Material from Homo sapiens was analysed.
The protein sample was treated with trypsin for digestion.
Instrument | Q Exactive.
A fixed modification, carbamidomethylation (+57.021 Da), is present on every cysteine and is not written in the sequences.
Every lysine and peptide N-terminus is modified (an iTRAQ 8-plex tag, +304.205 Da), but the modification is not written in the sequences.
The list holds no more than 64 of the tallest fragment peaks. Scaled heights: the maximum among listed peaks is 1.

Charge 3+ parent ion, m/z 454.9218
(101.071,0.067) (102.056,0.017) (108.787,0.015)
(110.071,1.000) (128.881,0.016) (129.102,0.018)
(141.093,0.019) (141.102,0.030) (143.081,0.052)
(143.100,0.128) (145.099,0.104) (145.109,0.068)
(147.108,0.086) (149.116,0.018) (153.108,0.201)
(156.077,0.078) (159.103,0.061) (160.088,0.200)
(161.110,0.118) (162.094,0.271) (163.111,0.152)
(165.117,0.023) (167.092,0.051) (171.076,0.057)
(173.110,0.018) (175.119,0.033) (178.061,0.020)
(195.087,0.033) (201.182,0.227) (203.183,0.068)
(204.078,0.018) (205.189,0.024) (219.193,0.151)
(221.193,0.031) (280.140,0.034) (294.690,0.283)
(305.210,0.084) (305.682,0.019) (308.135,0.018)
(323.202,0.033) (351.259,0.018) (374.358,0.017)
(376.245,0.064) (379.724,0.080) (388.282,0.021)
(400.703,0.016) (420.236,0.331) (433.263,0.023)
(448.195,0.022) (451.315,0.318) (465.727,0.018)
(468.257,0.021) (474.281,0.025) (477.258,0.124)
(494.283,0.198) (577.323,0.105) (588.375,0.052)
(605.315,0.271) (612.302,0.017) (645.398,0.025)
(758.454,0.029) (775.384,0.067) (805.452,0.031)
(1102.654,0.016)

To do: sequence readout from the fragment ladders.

The precursor at m/z 454.9218 with charge 3+ has a neutral mass of 1361.744 Da.

y series, reading in from the C-terminus, initial value water plus a proton (19.018):
y1 451.315: +432.297 = K(+304.21)
y2 588.375: +137.060 = H
y3 645.398: +57.023 = G
Gap between the last y ion and the whole peptide (MH+): 717.35 = a gap, left open

b ions in order from the N-terminus, measured from a proton (1.007):
b1 420.236: +419.229 = D with the terminal +304.21
b2 477.258: +57.022 = G
b3 605.315: +128.057 = Q
b 775.384: +170.069 = a gap, left open
Interval from the last b ion to the full peptide (MH+ less H2O): 569.36 = possibly H + K(+304.21)

Given the precursor mass, the b ion at 605.315 and the y ion at 645.398 break bonds that are 113.05 apart: P(+15.99)

The matched sequence, DGQP[Oxidation]GHK, has a theoretical mass of 1361.751 Da.

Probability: 0.90
Explained peaks: 451.315: y1; 588.375: y2; 294.690: y2²⁺; 645.398: y3; 323.202: y3²⁺; 379.724: y4²⁺; 420.236: b1; 477.258: b2; 605.315: b3; 775.384: b5; 577.323: a3; 143.081: internal P[Oxidation]G-CO; 167.092: internal GH-CO; 171.076: internal P[Oxidation]G; 195.087: internal GH; 308.135: internal P[Oxidation]GH; 101.071: Q immonium; 110.071: H immonium; 305.210: intact tag